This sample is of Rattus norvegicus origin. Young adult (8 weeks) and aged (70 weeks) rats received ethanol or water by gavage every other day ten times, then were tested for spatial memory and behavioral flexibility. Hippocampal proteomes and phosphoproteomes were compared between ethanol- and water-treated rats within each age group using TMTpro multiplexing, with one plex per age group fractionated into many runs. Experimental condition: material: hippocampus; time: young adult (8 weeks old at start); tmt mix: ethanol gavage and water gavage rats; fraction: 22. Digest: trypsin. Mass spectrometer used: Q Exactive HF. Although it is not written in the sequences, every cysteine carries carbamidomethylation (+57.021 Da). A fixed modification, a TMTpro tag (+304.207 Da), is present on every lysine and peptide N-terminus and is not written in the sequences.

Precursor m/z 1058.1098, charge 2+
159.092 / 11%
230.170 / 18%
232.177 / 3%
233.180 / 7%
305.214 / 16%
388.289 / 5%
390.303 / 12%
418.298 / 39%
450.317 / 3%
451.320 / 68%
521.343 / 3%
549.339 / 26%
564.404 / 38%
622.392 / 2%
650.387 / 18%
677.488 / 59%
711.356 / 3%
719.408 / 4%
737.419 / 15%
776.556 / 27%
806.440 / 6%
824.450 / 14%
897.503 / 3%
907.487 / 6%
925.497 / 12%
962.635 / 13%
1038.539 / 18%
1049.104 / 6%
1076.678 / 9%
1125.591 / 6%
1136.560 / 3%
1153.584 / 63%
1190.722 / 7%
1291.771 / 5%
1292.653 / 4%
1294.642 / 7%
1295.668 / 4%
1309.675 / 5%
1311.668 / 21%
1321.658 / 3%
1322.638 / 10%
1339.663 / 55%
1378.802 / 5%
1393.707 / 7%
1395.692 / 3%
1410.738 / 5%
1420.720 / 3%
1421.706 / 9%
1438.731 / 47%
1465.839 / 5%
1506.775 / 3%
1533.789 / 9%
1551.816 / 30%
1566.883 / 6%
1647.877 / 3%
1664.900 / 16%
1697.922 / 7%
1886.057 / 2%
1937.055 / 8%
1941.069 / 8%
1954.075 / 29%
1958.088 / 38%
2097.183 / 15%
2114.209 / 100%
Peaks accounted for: W immonium = 159.092, tag ion = 305.214, a1 = 390.303, b1 = 418.298, y1 = 451.320, a2 = 521.343, b2 = 549.339, y2 = 564.404, a3 = 622.392, b3 = 650.387, y3 = 677.488, b4-18 = 719.408, b4 = 737.419, y4 = 776.556, b5-18 = 806.440, b5 = 824.450, a6 = 897.503, b6-18 = 907.487, b6 = 925.497, y5 = 962.635, prec-18^2 = 1049.104, y6 = 1076.678, a8 = 1125.591, b8-17 = 1136.560, b8 = 1153.584, y7 = 1190.722, y8 = 1291.771, a9 = 1311.668, b9-18 = 1321.658, b9-17 = 1322.638, b9 = 1339.663, y9 = 1378.802, a10 = 1410.738, b10-18 = 1420.720, b10-17 = 1421.706, b10 = 1438.731, y10 = 1465.839, b11 = 1551.816, y11 = 1566.883, b12-17 = 1647.877, b12 = 1664.900, y12 = 1697.922
Candidate: LMTSSTNNWVLIK (prob. 0.99)
Molecular formula: C83[13C]14H161N19[15N]4O26S; Matched intensity: 71%; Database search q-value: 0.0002; Source protein: AP-3 complex subunit delta-1 (Ap3d1, F7F0K5); Protein positions: 228-240